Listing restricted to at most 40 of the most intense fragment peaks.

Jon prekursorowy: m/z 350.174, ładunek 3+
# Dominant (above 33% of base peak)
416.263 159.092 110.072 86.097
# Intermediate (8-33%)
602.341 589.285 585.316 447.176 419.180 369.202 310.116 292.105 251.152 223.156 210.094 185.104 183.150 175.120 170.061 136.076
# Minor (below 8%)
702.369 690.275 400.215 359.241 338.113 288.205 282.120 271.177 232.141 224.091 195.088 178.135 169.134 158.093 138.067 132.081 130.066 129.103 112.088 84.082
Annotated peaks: 175.120 y1; 288.205 y2; 359.241 y3; 416.263 y4; 602.341 y5; 195.088 b2; 310.116 b3; 447.176 b4; 224.091 b4++; 690.275 b6; 158.093 y1-NH3; 271.177 y2-NH3; 585.316 y5-NH3; 292.105 b3-H2O; 282.120 a3; 419.180 a4; 86.097 imm. L/I; 110.072 imm. H; 112.088 imm. R-NH3; 159.092 imm. W
Candidate: HGDHWGALR, probability 0.99
Theoretical neutral mass: 1047.4999 Da | Backbone bonds with an ion: 7 of 8 | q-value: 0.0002 | Protein match: Metallo-hydrolase (SRIMR7_31315, A0ABY3Z8L9) | Protein's organism: Streptomyces rimosus | Neutral mass: 1047.500 Da | Residues whose order the peaks leave open: H1-G2

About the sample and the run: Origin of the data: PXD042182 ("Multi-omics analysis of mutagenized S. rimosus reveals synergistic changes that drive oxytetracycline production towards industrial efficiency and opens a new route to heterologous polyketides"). The biological source of the sample is Streptomyces rimosus subsp. rimosus. Enzymatic digestion was performed using trypsin. MS used: Q Exactive HF. The peak lists were processed by MaxQuant, which moves fragments of known charge to their 1+ m/z.